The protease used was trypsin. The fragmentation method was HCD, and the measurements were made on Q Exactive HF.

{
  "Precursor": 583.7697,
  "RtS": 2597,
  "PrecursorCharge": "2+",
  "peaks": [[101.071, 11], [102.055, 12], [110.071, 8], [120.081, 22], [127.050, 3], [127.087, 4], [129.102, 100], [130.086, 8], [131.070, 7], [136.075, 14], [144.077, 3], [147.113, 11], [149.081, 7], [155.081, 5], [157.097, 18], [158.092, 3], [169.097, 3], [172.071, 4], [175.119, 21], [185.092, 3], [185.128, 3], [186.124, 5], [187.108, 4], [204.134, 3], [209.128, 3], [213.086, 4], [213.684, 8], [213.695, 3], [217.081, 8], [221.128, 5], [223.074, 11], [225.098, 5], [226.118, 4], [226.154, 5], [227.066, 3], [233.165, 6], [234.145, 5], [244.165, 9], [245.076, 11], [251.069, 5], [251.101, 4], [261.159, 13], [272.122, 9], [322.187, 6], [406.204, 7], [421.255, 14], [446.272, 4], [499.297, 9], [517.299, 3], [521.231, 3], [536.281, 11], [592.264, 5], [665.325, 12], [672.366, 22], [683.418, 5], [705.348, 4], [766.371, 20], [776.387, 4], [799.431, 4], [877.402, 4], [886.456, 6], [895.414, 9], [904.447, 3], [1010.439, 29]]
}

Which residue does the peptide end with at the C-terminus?
Arginine, i.e. R.

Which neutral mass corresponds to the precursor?
In daltons, 1165.525, from (m/z − 1.00728) × 2.

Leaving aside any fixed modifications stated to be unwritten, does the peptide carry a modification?
Nope.

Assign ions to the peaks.
175.119 = y1 +R, 322.187 = y2 +F, 421.255 = y3 +V, 536.281 = y4 +D, 665.325 = y5 +E, 766.371 = y6 +T, 895.414 = y7 +E, 1010.439 = y8 +D, 157.097 = b2 +GV, 272.122 = b3 +D, 158.092 = y1-NH3, 877.402 = y7-H2O, 129.102 = a2, 217.081 = int DE-CO, 227.066 = int DE-H2O, 245.076 = int DE, 102.055 = E immonium, 120.081 = F immonium

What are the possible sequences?
GVDETEDVFR (0.99)

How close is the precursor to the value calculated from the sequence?
With a calculated m/z of 583.7698, the error comes to -0.2 ppm.

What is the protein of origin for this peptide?
Centrosomal protein 192 (Cep192, E9Q4Y4), residues 2295 to 2304; it is shared, with other genes numbering 1.

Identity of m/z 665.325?
m/z: 665.325 | Ion: y5 | Description: the last 5 residues (EDVFR), charge 1+